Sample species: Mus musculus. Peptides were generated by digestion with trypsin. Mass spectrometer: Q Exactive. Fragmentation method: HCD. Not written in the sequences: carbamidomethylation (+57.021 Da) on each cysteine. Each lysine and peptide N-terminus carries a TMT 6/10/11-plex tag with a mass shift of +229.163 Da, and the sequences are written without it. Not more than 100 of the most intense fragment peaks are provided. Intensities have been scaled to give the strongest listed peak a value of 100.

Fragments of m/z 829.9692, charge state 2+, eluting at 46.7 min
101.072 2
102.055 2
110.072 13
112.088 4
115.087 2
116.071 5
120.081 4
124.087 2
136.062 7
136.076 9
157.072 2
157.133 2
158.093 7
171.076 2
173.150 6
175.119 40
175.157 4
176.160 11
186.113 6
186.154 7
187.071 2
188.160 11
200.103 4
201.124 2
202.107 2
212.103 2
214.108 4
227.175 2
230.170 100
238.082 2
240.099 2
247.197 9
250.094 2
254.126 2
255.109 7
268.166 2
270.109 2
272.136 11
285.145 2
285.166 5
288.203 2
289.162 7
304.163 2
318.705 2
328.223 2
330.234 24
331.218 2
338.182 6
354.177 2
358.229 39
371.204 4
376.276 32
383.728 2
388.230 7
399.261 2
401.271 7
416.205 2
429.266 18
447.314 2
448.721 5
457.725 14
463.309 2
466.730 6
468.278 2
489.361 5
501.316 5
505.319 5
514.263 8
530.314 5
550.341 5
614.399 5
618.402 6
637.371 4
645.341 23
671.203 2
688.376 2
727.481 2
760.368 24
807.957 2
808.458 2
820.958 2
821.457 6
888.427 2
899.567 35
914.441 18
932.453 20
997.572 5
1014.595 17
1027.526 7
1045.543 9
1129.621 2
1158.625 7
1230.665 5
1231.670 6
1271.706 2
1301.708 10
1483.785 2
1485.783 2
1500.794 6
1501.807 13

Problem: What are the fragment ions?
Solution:
  175.119 y1
  289.162 y2
  388.230 y3
  501.316 y4
  614.399 y5
  727.481 y6
  899.567 y8
  1014.595 y9
  1129.621 y10
  1230.665 y11
  1301.708 y12
  358.229 b1
  429.266 b2
  530.314 b3
  645.341 b4
  760.368 b5
  932.453 b7
  1045.543 b8
  1158.625 b9
  1271.706 b10
  158.093 y1-NH3
  272.136 y2-NH3
  371.204 y3-NH3
  997.572 y9-NH3
  914.441 b7-H2O
  1027.526 b8-H2O
  330.234 a1
  401.271 a2
  820.958 parent-H2O++
  821.457 parent-NH3++
  187.071 internal DA
  227.175 internal LL
  328.223 internal TLL
  399.261 internal ATLL
  101.072 Q immonium
  112.088 R-NH3 immonium
  230.170 whole tag
  1231.670 y11 isotope

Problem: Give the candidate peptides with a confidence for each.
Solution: QATDDATLLIVNR (prob. 0.99)

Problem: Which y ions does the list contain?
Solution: y1, y2, y3, y4, y5, y6, y8, y9, y10, y11 and y12.

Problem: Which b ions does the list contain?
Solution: b1, b2, b3, b4, b5, b7, b8, b9 and b10.

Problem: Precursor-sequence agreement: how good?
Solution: Calculation gives m/z 829.9674, hence an error of +2.2 ppm.

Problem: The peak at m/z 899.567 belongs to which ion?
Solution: At m/z 899.567: y8, corresponding to the last 8 residues (ATLLIVNR), charge 1+.